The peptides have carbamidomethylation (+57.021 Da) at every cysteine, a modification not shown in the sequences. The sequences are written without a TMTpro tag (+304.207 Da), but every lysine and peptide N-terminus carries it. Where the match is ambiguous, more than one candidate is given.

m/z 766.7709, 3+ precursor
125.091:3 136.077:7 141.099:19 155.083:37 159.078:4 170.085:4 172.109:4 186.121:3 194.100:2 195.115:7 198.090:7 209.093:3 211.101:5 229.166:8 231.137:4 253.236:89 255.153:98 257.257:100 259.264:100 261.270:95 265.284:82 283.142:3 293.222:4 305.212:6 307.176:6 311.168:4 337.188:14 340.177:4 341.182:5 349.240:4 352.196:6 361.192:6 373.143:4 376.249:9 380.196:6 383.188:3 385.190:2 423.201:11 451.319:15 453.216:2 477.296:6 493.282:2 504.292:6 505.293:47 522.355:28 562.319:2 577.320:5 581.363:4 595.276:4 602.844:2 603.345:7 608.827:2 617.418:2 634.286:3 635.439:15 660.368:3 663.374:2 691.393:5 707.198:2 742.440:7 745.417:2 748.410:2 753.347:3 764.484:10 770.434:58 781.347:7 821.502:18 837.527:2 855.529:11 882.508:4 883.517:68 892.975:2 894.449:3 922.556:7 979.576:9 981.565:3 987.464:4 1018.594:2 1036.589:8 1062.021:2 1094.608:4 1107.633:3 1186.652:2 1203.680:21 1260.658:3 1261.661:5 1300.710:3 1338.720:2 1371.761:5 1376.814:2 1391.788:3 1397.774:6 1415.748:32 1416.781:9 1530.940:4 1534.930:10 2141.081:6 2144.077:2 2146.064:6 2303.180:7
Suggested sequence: AEPPALPGGPAGGTGELAK
ID confidence: almost certain, 99%
Formula: C90[13C]14H170N22[15N]4O31
Monoisotopic mass: 2297.2876 Da
Explained intensity: 26%
Backbone bonds with an ion: 14 of 18
Protein: Endonuclease (Endog, A0A8C2N0M0)
Location: 45-63
Protein's organism: Cricetulus griseus
Observed mass: 2297.291 Da
Specificity: one end was not made by the enzyme
Residues whose order the peaks leave open: P3-A5, P7-G9
What each peak is:
- 305.212: whole tag
- 376.249: b(1)
- 451.319: y(1)
- 477.296: a(2)
- 505.293: b(2)
- 522.355: y(2)
- 602.844: y(10)^2
- 635.439: y(3)
- 742.440: a(5)
- 764.484: y(4)
- 770.434: b(5)
- 821.502: y(5)
- 855.529: a(6)
- 883.517: b(6)
- 922.556: y(6)
- 979.576: y(7)
- 1036.589: y(8)
- 1094.608: b(9)
- 1107.633: y(9)
- 1300.710: y(12)-18
- 1397.774: y(13)-18

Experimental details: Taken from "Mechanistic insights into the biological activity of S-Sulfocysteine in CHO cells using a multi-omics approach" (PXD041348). The sample originates from Cricetulus griseus. Sample conditions: run type: fraction series; strain: CHO-K1 GS; material: cells; extract: tryptic peptides, high pH reversed-phase fraction; fraction: fraction 3. Proteins were digested with trypsin. Source instrument: timsTOF Pro.